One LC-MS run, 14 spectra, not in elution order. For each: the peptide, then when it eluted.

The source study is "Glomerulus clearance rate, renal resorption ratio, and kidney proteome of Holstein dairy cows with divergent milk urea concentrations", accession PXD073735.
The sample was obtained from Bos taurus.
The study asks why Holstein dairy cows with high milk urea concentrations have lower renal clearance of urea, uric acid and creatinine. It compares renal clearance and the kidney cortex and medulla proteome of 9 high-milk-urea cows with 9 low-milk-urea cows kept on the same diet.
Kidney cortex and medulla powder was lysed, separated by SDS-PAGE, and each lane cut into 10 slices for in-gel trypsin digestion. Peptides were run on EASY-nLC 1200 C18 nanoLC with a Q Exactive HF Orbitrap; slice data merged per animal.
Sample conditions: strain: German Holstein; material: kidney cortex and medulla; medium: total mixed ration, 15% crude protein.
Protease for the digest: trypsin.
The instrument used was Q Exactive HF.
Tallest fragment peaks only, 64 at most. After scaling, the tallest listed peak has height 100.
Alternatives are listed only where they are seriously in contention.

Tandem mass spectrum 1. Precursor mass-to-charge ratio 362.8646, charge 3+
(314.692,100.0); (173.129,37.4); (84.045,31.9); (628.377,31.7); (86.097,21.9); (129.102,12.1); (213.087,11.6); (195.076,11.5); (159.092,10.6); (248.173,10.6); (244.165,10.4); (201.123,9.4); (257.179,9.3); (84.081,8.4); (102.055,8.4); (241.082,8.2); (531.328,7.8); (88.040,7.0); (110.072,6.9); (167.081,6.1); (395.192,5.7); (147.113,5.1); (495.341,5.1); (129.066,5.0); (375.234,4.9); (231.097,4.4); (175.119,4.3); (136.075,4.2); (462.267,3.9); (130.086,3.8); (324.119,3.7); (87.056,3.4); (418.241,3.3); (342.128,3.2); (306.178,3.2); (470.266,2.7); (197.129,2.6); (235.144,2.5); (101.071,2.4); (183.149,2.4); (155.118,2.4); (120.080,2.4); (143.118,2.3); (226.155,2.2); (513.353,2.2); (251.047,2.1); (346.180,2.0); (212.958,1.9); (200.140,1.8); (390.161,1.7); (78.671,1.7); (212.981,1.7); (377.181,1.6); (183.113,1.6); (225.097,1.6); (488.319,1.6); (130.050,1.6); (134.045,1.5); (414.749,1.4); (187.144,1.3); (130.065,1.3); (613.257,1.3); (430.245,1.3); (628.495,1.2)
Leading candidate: EETVPLRKD
ID confidence: 99%
Annotation:
134.045,y1
418.241,y3
531.328,y4
628.377,y5
314.692,y5++
414.749,y7++
306.178,y5-NH3++
470.266,y8-H2O++
241.082,b2-H2O
342.128,b3-H2O
102.055,a1
231.097,a2
173.129,int TV-CO
183.113,int TV-H2O
197.129,int VP
201.123,int TV
495.341,int PLRK
84.045,imm. E-H2O
84.081,imm. K-NH3
86.097,imm. L/I
88.040,imm. D
Retention time: 19.1 min

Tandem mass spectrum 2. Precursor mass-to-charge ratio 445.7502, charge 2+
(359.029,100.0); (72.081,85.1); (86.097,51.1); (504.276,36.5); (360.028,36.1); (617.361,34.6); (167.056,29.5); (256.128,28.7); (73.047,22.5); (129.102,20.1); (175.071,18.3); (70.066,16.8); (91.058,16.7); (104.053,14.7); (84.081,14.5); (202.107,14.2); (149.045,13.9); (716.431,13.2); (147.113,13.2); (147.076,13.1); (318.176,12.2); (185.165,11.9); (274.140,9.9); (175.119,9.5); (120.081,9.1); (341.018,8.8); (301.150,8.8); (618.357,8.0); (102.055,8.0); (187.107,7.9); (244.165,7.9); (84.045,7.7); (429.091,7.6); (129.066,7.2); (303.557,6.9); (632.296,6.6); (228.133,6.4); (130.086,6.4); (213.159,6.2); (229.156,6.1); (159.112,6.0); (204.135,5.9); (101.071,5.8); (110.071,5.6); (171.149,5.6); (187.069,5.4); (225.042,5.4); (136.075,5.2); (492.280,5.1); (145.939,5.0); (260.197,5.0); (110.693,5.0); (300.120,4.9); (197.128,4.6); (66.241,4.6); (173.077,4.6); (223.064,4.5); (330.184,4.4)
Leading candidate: SSVLSVNGK
ID confidence: 99%
Annotation:
147.113,y1
204.135,y2
318.176,y3
504.276,y5
617.361,y6
716.431,y7
175.071,b2
274.140,b3
129.102,y1-H2O
130.086,y1-NH3
187.107,y2-NH3
301.150,y3-NH3
256.128,b3-H2O
147.076,a2
185.165,int VL-CO
213.159,int VL
72.081,imm. V
84.081,imm. K-NH3
86.097,imm. L/I
Retention time: 23.5 min

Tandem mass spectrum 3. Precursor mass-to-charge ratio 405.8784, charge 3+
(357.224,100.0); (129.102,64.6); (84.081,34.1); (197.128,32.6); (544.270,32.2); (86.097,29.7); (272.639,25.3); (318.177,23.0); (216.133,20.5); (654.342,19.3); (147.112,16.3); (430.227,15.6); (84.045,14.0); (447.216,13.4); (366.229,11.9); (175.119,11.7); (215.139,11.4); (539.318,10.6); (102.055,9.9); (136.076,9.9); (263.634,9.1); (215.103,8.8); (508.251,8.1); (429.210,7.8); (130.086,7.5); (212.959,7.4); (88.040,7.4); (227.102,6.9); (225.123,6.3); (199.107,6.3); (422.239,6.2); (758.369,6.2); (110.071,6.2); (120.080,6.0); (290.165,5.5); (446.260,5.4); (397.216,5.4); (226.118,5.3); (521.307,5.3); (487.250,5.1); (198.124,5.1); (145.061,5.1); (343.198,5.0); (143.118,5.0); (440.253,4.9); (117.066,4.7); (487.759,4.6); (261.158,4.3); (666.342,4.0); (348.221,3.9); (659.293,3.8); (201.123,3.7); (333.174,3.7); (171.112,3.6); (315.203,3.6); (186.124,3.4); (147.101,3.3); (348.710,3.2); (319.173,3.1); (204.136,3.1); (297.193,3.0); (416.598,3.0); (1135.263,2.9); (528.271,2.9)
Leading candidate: ELSKVDPEGNK
ID confidence: 99%
Annotation:
147.112,y1
261.158,y2
318.177,y3
447.216,y4
544.270,y5
272.639,y5++
659.293,y6
758.369,y7
487.250,y9++
129.102,y1-H2O
130.086,y1-NH3
429.210,y4-H2O
263.634,y5-H2O++
225.123,b2-H2O
440.253,b4-H2O
539.318,b5-H2O
654.342,b6-H2O
102.055,a1
215.139,a2
297.193,int SKV-H2O
315.203,int SKV
343.198,int KVD
430.227,int SKVD
84.045,imm. E-H2O
84.081,imm. K-NH3
86.097,imm. L/I
88.040,imm. D
Retention time: 16.4 min

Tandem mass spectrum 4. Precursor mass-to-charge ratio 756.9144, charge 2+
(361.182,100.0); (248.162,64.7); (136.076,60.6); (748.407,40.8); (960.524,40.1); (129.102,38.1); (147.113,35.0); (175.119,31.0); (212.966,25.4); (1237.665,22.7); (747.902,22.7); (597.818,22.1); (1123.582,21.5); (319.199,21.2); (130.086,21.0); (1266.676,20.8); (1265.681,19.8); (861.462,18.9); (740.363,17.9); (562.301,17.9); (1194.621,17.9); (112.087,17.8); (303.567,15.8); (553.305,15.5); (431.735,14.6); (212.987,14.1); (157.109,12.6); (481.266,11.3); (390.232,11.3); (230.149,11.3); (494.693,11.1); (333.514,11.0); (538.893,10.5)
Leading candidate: RPYPYLAVYAATK
ID confidence: 99%
Annotation:
147.113,y1
248.162,y2
319.199,y3
390.232,y4
553.305,y5
861.462,b7
960.524,b8
1123.582,b9
562.301,b9++
1194.621,b10
597.818,b10++
1265.681,b11
129.102,y1-H2O
130.086,y1-NH3
230.149,y2-H2O
1237.665,a11
747.902,p-H2O++
748.407,p-NH3++
112.087,imm. R-NH3
136.076,imm. Y
1266.676,b11 isotope
Retention time: 43.9 min

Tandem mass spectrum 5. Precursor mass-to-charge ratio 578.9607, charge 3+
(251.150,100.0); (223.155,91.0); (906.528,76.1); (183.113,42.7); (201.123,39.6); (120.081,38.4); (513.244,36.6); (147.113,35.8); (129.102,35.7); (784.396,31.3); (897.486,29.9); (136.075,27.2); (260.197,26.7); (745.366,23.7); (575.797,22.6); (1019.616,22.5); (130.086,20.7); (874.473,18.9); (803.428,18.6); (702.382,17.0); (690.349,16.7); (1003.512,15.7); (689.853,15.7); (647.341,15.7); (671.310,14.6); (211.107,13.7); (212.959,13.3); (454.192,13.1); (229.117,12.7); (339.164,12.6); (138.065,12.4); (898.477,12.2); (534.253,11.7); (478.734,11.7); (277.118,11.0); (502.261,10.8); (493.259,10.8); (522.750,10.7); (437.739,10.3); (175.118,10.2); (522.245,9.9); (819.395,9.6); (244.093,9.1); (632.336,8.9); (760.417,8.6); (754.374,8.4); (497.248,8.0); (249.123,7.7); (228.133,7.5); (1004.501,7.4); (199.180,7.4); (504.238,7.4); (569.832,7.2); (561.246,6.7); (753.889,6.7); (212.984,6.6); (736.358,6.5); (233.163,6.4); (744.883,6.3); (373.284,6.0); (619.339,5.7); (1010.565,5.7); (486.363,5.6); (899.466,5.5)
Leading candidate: EVQDLFEATGNDRLK
ID confidence: 99%
Annotation:
147.113,y1
260.197,y2
702.382,y6
803.428,y7
874.473,y8
437.739,y8++
1003.512,y9
502.261,y9++
575.797,y10++
632.336,y11++
689.853,y12++
753.889,y13++
229.117,b2
129.102,y1-H2O
130.086,y1-NH3
493.259,y9-H2O++
744.883,y13-H2O++
745.366,y13-NH3++
211.107,b2-H2O
339.164,b3-H2O
454.192,b4-H2O
201.123,a2
120.081,imm. F
690.349,y12++ isotope
Probable co-eluting peptide: HLGAYELLLK (2+), giving b2 251.150, y4 486.363, b6 671.310, b7 784.396, b8 897.486, y8 906.528, b9 1010.565, y9 1019.616
Retention time: 51.9 min

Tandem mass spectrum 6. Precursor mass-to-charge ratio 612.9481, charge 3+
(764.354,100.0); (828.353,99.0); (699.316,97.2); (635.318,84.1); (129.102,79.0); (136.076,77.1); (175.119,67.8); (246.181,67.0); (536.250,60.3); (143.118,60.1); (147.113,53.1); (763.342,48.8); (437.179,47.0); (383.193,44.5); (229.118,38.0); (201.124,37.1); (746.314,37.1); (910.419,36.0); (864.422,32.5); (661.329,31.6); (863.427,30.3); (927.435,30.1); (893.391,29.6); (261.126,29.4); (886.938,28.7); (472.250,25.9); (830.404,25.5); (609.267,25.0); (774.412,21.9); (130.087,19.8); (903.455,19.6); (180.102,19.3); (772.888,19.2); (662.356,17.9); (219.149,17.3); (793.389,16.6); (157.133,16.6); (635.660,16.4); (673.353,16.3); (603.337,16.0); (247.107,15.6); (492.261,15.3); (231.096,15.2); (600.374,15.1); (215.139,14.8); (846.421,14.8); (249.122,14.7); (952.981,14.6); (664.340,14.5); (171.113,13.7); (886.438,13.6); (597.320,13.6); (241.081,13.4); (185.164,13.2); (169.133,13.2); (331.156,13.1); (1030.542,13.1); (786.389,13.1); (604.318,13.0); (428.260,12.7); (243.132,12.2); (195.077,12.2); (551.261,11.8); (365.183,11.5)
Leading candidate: LM[+15.9949]FNSPGFVEYVM[+15.9949]DR
ID confidence: 99%
Annotation:
175.119,y1
437.179,y3
536.250,y4
699.316,y5
828.353,y6
927.435,y7
261.126,b2
609.267,b5
763.342,b7
910.419,b8
472.250,y4-CH4SO
635.318,y5-CH4SO
764.354,y6-CH4SO
863.427,y7-CH4SO
746.314,b7-NH3
893.391,b8-NH3
136.076,imm. Y
Retention time: 64.0 min

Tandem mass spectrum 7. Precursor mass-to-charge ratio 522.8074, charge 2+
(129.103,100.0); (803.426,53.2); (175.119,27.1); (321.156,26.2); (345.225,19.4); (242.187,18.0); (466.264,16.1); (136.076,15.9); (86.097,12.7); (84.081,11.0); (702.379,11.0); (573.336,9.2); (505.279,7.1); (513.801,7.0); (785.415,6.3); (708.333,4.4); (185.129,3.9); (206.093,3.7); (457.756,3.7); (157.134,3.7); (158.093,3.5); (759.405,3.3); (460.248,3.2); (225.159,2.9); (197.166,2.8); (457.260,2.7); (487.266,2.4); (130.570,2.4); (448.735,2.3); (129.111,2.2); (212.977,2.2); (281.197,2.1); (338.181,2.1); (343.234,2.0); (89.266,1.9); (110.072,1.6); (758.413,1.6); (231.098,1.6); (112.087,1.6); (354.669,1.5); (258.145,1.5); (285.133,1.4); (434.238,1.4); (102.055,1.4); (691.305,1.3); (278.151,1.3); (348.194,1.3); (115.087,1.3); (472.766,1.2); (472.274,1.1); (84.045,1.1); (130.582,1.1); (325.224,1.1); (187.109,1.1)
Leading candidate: LKTELDGLR
ID confidence: 99%
Annotation:
175.119,y1
345.225,y3
460.248,y4
573.336,y5
702.379,y6
803.426,y7
466.264,y8++
242.187,b2
343.234,b3
472.274,b4
158.093,y1-NH3
785.415,y7-H2O
457.260,y8-H2O++
225.159,b2-NH3
325.224,b3-H2O
513.801,p-H2O++
231.098,int TE
84.045,imm. E-H2O
84.081,imm. K-NH3
86.097,imm. L/I
102.055,imm. E
112.087,imm. R-NH3
Retention time: 32.3 min

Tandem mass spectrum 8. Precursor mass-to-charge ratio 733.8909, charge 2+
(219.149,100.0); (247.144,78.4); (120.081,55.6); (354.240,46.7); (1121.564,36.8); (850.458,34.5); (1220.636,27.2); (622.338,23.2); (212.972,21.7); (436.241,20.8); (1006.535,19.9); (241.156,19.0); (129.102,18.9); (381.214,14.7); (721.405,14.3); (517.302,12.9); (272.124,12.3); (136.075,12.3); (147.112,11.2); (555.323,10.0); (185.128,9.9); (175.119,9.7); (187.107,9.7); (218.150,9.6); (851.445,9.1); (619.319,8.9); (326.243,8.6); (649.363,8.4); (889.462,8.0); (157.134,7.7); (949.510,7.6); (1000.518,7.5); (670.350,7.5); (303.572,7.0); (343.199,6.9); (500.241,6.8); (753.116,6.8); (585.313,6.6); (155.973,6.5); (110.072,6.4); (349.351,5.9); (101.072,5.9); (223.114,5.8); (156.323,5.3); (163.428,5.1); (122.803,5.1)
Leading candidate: FVVDGVEVSVTTSK
ID confidence: 99%
Annotation:
147.112,y1
436.241,y4
622.338,y6
721.405,y7
850.458,y8
949.510,y9
1006.535,y10
1121.564,y11
1220.636,y12
247.144,b2
129.102,y1-H2O
517.302,y5-H2O
500.241,b5-H2O
219.149,a2
187.107,int VS
272.124,int VDG
120.081,imm. F
Retention time: 59.2 min

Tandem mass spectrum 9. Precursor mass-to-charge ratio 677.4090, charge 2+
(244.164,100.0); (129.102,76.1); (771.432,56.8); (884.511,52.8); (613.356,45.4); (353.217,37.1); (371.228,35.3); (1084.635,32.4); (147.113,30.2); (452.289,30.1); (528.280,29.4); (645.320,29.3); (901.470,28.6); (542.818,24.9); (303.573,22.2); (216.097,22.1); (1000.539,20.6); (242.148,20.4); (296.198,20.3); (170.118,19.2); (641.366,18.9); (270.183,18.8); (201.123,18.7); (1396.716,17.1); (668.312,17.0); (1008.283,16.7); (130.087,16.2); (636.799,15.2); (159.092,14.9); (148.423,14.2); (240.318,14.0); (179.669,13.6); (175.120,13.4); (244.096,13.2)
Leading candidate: GVITVLGQDKVPK
ID confidence: 99%
Annotation:
147.113,y1
244.164,y2
771.432,y7
884.511,y8
1084.635,y10
542.818,y10++
270.183,b3
371.228,b4
130.087,y1-NH3
353.217,b4-H2O
452.289,b5-H2O
129.102,a2
201.123,int TV
Retention time: 40.8 min

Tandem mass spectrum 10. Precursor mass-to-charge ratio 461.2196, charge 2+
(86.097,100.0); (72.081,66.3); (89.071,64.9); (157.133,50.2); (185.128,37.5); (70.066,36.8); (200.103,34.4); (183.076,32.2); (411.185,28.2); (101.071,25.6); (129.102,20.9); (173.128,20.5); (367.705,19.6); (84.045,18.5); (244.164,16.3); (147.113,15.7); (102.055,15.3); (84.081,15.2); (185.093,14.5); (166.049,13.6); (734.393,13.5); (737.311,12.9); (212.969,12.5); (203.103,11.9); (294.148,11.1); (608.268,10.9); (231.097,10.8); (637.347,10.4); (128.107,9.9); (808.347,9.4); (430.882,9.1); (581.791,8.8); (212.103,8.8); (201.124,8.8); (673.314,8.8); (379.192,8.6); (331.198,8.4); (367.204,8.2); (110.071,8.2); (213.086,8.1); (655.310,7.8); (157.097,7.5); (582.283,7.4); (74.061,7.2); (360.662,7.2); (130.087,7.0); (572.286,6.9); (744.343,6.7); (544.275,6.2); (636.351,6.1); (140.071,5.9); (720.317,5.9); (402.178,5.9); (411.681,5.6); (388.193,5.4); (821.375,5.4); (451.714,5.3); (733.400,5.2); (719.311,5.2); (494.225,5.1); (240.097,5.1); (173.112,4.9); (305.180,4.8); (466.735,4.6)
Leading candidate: LAENAEM[+15.9949]K
ID confidence: 99%
Annotation:
147.113,y1
294.148,y2
494.225,y4
608.268,y5
737.311,y6
808.347,y7
185.128,b2
129.102,y1-H2O
130.087,y1-NH3
544.275,y5-CH4SO
673.314,y6-CH4SO
411.185,b4-NH3
157.133,a2
84.045,imm. E-H2O
84.081,imm. K-NH3
86.097,imm. L/I
102.055,imm. E
Retention time: 9.4 min

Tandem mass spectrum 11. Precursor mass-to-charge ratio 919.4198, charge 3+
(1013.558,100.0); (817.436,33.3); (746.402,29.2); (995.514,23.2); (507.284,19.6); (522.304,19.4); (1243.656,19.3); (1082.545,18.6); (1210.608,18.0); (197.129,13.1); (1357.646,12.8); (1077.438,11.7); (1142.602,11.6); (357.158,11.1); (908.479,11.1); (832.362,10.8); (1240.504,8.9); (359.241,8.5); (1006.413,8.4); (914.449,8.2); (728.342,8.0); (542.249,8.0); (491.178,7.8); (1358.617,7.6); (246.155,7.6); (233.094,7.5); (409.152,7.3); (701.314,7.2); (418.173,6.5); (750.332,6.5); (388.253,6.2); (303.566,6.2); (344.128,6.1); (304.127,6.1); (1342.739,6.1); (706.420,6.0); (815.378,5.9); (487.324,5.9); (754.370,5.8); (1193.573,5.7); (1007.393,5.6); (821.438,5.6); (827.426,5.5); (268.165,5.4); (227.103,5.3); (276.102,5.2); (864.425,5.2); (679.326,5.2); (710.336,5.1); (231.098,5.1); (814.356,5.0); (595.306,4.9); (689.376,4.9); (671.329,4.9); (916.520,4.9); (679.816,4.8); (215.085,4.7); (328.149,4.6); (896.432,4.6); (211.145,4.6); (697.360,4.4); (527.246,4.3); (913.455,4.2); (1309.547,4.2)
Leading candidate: MTEEPLMC[+71.0371]AYC[+71.0371]VTEPVAGSDVAGIK
ID confidence: 90%
Annotation:
388.253,y4
487.324,y5
689.376,y7
746.402,y8
817.436,y9
916.520,y10
1013.558,y11
507.284,y11++
1142.602,y12
1243.656,y13
1342.739,y14
233.094,b2
491.178,b4
701.314,b6
832.362,b7
1006.413,b8
1077.438,b9
1240.504,b10
215.085,b2-H2O
344.128,b3-H2O
814.356,b7-H2O
197.129,int PV
211.145,int PL
227.103,int EP
231.098,int TE
268.165,int PVA
328.149,int TEP
409.152,int C[+71.0371]AY
527.246,int PVAGSD
750.332,int PLMC[+71.0371]AY
Retention time: 68.9 min

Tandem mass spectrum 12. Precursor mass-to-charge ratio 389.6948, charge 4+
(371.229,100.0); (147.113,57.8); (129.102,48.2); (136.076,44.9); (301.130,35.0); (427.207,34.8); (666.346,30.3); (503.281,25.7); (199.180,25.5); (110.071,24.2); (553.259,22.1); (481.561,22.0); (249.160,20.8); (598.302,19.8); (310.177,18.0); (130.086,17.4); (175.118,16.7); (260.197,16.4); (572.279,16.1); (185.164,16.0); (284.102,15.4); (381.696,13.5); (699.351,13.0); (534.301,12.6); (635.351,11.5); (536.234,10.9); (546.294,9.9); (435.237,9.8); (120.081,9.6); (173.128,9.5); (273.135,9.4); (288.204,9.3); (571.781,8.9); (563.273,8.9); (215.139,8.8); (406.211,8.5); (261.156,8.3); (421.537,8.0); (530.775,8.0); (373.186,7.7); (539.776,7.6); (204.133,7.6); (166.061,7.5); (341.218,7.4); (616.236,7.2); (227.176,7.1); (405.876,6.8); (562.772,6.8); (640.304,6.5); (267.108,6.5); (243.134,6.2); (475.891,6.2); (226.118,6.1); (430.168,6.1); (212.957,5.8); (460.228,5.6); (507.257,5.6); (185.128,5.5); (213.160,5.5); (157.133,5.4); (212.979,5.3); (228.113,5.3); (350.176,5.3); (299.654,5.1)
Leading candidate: LYHEADKTYM[+15.9949]LR
ID confidence: 99%
Annotation:
175.118,y1
288.204,y2
435.237,y3
598.302,y4
299.654,y4++
699.351,y5
350.176,y5++
507.257,y8++
571.781,y9++
640.304,y10++
427.207,y10+++
481.561,y11+++
534.301,y4-CH4SO
635.351,y5-CH4SO
539.776,y9-CH4SO++
562.772,y9-H2O++
249.160,a2
430.168,int YHE
110.071,imm. H
136.076,imm. Y
563.273,y9-H2O++ isotope
Retention time: 24.2 min

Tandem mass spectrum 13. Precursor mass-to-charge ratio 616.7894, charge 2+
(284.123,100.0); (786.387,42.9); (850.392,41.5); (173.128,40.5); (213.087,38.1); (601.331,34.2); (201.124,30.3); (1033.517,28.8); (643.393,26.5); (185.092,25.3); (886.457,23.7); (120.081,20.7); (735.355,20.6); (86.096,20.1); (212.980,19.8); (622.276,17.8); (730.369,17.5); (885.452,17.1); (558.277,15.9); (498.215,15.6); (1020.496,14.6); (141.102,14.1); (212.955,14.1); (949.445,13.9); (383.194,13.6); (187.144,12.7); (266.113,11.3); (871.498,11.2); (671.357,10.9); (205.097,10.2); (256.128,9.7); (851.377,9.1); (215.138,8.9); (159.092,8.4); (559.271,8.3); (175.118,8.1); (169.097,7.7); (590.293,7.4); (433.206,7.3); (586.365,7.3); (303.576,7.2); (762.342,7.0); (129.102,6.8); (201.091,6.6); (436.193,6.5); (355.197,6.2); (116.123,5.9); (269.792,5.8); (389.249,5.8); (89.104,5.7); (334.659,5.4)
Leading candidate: DPAVDIWNM[+15.9949]R
ID confidence: 99%
Annotation:
175.118,y1
436.193,y3
622.276,y4
735.355,y5
850.392,y6
949.445,y7
1020.496,y8
559.271,y9++
213.087,b2
284.123,b3
383.194,b4
498.215,b5
558.277,y4-CH4SO
671.357,y5-CH4SO
786.387,y6-CH4SO
885.452,y7-CH4SO
266.113,b3-H2O
185.092,a2
256.128,a3
355.197,a4
141.102,int PA-CO
169.097,int PA
86.096,imm. L/I
159.092,imm. W
Probable co-eluting peptide: TVFGVEPDLTR (2+), giving b2 201.124, y3 389.249, y5 601.331, y6 730.369, y8 886.457
Retention time: 54.7 min

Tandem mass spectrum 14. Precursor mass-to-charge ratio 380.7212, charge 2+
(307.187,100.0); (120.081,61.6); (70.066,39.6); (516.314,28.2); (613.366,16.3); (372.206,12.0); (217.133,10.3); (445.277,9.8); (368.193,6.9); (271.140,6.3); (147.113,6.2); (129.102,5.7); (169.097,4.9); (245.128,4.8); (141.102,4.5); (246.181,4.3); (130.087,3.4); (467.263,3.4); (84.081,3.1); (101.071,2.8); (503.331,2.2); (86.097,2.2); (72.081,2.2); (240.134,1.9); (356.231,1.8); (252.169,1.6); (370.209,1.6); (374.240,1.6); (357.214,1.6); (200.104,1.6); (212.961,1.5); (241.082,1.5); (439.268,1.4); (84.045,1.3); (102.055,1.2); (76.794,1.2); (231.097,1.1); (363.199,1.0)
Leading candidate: FPAAQVK
ID confidence: 99%
Annotation:
147.113,y1
246.181,y2
374.240,y3
445.277,y4
516.314,y5
613.366,y6
307.187,y6++
245.128,b2
129.102,y1-H2O
130.087,y1-NH3
356.231,y3-H2O
357.214,y3-NH3
217.133,a2
372.206,p-NH3++
141.102,int PA-CO
169.097,int PA
200.104,int AQ
240.134,int PAA
271.140,int AAQ
368.193,int PAAQ
370.209,int AAQV
467.263,int PAAQV
70.066,imm. P
72.081,imm. V
84.045,imm. Q-NH3
84.081,imm. K-NH3
101.071,imm. Q
120.081,imm. F
Retention time: 21.1 min